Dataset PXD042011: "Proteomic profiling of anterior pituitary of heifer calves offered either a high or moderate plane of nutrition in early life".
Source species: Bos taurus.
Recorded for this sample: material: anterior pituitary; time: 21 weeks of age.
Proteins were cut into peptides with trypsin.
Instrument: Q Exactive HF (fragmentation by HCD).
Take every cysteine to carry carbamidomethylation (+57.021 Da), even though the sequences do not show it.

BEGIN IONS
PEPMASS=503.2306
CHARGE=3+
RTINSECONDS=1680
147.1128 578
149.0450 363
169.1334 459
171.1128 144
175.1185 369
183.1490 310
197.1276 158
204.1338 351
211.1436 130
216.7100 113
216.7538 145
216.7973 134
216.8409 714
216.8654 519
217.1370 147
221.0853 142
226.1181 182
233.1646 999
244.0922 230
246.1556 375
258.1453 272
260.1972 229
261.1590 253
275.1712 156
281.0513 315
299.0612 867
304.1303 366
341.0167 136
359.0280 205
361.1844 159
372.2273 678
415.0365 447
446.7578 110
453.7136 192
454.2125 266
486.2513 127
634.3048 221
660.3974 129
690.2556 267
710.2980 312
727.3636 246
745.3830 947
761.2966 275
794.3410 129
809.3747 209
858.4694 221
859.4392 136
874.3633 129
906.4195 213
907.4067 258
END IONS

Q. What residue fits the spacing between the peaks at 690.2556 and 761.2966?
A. Taking the difference yields 71.0410, in agreement with alanine (A), residue mass 71.0371.

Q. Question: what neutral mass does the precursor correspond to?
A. 1506.670 Da. Working: subtract the proton mass 1.00728 from the m/z, then multiply by 3.

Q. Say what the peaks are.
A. 147.1128 is y1 | 275.1712 is y2 | 372.2273 is y3 | 634.3048 is y5 | 690.2556 is b6 | 761.2966 is b7 | 258.1453 is y2-NH3

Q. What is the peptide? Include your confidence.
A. {"KSDEDDALMMPQK": 0.99}

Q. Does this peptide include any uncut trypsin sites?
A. No cut occurred after K1, so the count is 1.

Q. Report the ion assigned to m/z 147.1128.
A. At m/z 147.1128: y1, corresponding to the last residue (K), charge 1+.

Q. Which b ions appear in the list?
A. b6 and b7.

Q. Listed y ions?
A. y1, y2, y3 and y5.